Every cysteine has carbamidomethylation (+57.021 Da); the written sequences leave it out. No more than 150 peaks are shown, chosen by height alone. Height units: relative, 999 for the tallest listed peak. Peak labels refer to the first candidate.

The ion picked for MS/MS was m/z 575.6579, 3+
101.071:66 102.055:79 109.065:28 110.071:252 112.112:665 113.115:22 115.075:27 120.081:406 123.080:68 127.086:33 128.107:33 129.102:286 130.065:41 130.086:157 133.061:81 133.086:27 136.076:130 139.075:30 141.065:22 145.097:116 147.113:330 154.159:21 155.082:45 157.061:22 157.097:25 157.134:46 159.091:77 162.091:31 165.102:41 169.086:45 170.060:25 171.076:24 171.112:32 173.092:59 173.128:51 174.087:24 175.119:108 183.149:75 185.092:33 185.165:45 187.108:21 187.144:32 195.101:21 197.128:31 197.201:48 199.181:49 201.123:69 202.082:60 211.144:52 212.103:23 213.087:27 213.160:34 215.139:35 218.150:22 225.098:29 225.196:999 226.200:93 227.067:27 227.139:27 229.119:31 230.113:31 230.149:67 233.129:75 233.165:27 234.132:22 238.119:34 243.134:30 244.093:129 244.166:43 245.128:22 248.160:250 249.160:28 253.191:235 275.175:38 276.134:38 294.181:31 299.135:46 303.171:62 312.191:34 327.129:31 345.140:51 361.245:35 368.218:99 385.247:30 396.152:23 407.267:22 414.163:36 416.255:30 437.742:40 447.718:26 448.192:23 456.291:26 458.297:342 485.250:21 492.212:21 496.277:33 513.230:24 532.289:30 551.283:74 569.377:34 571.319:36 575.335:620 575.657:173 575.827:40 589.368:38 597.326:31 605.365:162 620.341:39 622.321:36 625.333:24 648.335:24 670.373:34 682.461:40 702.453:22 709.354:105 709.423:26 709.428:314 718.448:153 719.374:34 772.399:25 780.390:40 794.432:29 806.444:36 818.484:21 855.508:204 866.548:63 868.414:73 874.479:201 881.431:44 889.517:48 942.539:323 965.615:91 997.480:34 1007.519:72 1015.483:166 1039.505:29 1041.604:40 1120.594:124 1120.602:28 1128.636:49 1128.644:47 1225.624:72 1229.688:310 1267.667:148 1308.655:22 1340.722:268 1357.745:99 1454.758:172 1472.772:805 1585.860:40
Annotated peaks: 147.113 -> y1 +K, 248.160 -> y2 +T, 361.245 -> y3 +I, 458.297 -> y4 +P, 605.365 -> y5 +F, 718.448 -> y6 +L, 855.508 -> y7 +H, 942.539 -> y8 +S, 1041.604 -> y9 +V, 1128.644 -> y10 +S, 1229.688 -> y11 +T, 1357.745 -> y12 +Q, 1472.772 -> y13 +D, 1585.860 -> y14 +L, 253.191 -> b2 +[+26.0157]-LL, 368.218 -> b3 +D, 496.277 -> b4 +Q, 597.326 -> b5 +T, 1007.519 -> b9, 1120.594 -> b10 +L, 1267.667 -> b11 +F, 129.102 -> y1-H2O, 130.086 -> y1-NH3, 230.149 -> y2-H2O, 294.181 -> y5-H2O 2+, 1340.722 -> y12-NH3, 670.373 -> y12-H2O 2+, 1454.758 -> y13-H2O, 625.333 -> b11-H2O 2+, 112.112 -> a1, 225.196 -> a2, 575.657 -> parent 3+, 183.149 -> internal PI-CO, 187.108 -> internal SV, 187.144 -> internal IT-CO, 197.128 -> internal IT-H2O, 201.123 -> internal LD-CO, 211.144 -> internal PI, 212.103 -> internal QT-H2O, 215.139 -> internal IT, 225.098 -> internal SH, 229.119 -> internal LD, 230.113 -> internal QT, 244.093 -> internal DQ, 245.128 -> internal FP, 312.191 -> internal PIT, 327.129 -> internal DQT-H2O, 345.140 -> internal DQT, 485.250 -> internal SHLF, 101.071 -> immonium Q, 110.071 -> immonium H, 120.081 -> immonium F, 113.115 -> a1 M+1, 226.200 -> a2 M+1
Rank 1: [+26.0157]-LLDQTSVSHLFPITK
Confidence: moderate
Observed mass: 1723.952 Da

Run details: The sample analysed here came from Nicotiana benthamiana. The proteins were cleaved with trypsin. Multiply charged fragments may be listed at their singly charged m/z, since the data were charge-deconvoluted.